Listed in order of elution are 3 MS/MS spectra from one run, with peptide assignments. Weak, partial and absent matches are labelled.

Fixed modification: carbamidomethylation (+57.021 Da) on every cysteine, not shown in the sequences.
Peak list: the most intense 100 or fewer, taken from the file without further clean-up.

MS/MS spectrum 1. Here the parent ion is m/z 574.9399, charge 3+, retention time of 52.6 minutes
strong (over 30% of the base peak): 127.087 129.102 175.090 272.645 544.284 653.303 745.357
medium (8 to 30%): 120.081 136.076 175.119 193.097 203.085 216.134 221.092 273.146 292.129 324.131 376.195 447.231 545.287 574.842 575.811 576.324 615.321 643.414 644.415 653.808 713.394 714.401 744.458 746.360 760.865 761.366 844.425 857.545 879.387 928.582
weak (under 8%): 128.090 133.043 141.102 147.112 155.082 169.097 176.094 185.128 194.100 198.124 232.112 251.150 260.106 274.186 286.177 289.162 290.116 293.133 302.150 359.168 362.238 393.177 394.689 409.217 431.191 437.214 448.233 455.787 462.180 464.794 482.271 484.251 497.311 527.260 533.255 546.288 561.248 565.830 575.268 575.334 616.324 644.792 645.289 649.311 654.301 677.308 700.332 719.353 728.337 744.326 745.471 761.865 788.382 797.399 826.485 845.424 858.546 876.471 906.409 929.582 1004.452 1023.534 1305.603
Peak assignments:
m/z 120.081: F immonium
m/z 133.043: C(cam) immonium
m/z 175.090: a2
m/z 175.119: y1
m/z 176.094: a2 iso1
m/z 203.085: b2
m/z 289.162: y3
m/z 290.116: b3
m/z 302.150: internal-PGF
m/z 359.168: y4-NH3
m/z 376.195: y4
m/z 431.191: b8-H2O^2
m/z 447.231: y5
m/z 448.233: y5 iso1
m/z 462.180: internal-PGFC
m/z 561.248: internal-PGFCV
m/z 644.792: y13-NH3^2
m/z 645.289: y13-NH3^2 iso1
m/z 653.303: y13^2
m/z 653.808: y13^2 iso1
m/z 719.353: b7
m/z 728.337: y8-NH3
m/z 745.357: y8
m/z 746.360: y8 iso1
m/z 760.865: y15^2
m/z 761.366: y15^2 iso1
m/z 761.865: y15^2 iso2
m/z 844.425: y9
m/z 845.424: y9 iso1
m/z 879.387: b8
m/z 1004.452: y10
m/z 1305.603: y13
Suggested sequence: AMSKPGFCVNAP[Oxidation]ASGGR (prob. 90%)
Molecular formula: C71H115N23O23S2 | Cleavages seen: 10 of 16 | Protein match: Myotrophin (NEMVEDRAFT_v1g242297, A7S233) | Taxon: Nematostella vectensis | Residues the ladder does not order: A1-M2, P5-F7, N10-P12

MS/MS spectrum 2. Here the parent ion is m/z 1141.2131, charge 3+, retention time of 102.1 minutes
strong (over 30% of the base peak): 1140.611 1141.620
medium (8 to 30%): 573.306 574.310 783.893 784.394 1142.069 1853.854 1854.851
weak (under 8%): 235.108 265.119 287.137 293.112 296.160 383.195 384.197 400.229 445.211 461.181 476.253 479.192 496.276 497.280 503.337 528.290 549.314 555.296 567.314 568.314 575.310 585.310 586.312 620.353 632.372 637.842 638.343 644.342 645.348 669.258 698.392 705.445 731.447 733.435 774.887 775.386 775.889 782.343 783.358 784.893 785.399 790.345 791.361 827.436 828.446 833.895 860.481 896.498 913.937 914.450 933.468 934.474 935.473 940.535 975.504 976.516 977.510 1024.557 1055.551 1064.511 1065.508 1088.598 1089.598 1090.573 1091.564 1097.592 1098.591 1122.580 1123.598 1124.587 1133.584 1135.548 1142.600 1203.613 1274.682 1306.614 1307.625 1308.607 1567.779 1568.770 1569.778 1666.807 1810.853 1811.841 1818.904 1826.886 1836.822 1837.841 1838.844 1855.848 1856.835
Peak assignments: none made
Suggested sequence: unknown

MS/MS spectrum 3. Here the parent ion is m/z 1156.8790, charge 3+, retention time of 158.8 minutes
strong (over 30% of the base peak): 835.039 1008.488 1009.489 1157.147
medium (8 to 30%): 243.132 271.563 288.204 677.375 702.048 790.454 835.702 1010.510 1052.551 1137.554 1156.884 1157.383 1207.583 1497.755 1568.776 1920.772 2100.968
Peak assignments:
m/z 288.204: y2
m/z 677.375: y6
m/z 790.454: y7
m/z 1052.551: y9
m/z 1156.884: precursor^3
m/z 1497.755: y13
m/z 1568.776: y14
Suggested sequence: GYGFIEYENQQSANDAIASMNLFDLGGQFLR (prob. 60%)

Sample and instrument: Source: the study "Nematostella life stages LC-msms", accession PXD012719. Taxon: Nematostella vectensis. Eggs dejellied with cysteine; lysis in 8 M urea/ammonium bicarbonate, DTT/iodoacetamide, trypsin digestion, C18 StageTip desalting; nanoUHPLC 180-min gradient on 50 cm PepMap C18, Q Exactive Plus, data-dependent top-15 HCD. The proteins had been digested by trypsin. The experiment used HCD for fragmentation.